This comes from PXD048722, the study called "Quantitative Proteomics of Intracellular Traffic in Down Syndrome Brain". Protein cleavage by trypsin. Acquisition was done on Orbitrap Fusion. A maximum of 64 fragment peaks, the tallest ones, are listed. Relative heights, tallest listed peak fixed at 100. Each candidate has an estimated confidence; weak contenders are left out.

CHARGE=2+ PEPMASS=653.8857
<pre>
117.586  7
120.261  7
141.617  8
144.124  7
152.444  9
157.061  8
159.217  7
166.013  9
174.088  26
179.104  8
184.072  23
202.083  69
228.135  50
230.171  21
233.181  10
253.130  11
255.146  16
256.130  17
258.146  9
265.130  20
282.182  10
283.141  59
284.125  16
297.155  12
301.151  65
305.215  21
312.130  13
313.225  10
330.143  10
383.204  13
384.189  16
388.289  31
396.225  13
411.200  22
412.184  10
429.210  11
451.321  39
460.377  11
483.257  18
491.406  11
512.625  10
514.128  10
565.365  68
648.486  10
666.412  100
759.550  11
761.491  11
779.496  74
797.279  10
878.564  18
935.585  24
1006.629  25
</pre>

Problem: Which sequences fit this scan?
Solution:
#1 NSVAGVLTNK(+304.21), 99%

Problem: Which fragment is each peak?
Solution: 666.412 -> y3 | 779.496 -> y4 | 202.083 -> b2 | 565.365 -> y2 | 301.151 -> b3 | 283.141 -> b3-H2O | 228.135 -> int. VAG | 451.321 -> y1 | 174.088 -> a2 | 1006.629 -> y7 | 935.585 -> y6 | 184.072 -> b2-H2O | 411.200 -> b5-H2O | 305.215 -> cleaved tag | 878.564 -> y5 | 284.125 -> b3-NH3 | 429.210 -> b5 | 761.491 -> y4-H2O | 412.184 -> b5-NH3 | 258.146 -> int. SVA